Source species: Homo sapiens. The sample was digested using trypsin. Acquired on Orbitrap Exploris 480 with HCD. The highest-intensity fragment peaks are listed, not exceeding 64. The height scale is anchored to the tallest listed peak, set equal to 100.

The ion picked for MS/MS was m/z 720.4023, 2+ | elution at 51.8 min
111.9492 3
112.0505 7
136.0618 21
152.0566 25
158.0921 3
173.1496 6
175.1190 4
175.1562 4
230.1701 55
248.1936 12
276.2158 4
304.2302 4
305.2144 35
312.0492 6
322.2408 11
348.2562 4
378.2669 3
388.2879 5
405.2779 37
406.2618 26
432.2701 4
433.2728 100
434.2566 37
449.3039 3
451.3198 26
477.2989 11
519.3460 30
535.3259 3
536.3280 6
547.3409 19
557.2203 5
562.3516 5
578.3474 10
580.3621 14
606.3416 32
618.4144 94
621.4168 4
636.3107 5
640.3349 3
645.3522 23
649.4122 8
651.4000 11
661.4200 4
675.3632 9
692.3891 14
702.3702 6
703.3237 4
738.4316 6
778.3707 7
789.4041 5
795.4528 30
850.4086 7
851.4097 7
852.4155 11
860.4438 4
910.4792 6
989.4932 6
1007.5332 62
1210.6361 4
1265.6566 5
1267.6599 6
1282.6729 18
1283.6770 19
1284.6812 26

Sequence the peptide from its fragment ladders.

The precursor sits at m/z 720.4023 with charge 2+, so the neutral mass is 1438.790 Da.

Reading the y ions from the C-terminus, with water plus a proton (19.018) as the start:
y1 451.3198: +432.3020 = K(+304.21)
y2 580.3621: +129.0423 = E
y3 651.4000: +71.0379 = A
y4 738.4316: +87.0316 = S
y5 795.4528: +57.0212 = G
y6 910.4792: +115.0264 = D
y7 1007.5332: +97.0540 = P
Gap from the last y ion to MH+: 432.26 = Q with the terminal +304.21

b-ion series, N-terminus onward, starting at 1.007 (a proton):
b1 433.2728: +432.2655 = Q with the terminal +304.21
b3 645.3522: +212.0794 = possibly D + P
b4 702.3702: +57.0180 = G
b5 789.4041: +87.0339 = S
b6 860.4438: +71.0397 = A
b7 989.4932: +129.0494 = E
MH+ less water exceeds the last b ion by 432.29, corresponding to K(+304.21)

Spectrum assigned to (+304.21)-QPDGSAEK(+304.21) (calc. 1438.791 Da).

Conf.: confident, 99%
Assignments:
mz,ion
451.32,y1 +K(+304.21)
580.36,y2 +E
651.40,y3 +A
738.43,y4 +S
795.45,y5 +G
910.48,y6 +D
1007.53,y7 +P
433.27,b1 +(+304.21)-Q
645.35,b3 +PD
702.37,b4 +G
789.40,b5 +S
860.44,b6 +A
989.49,b7 +E
562.35,y2-18
405.28,a1
557.22,internal-PDGSAE
305.21,intact tag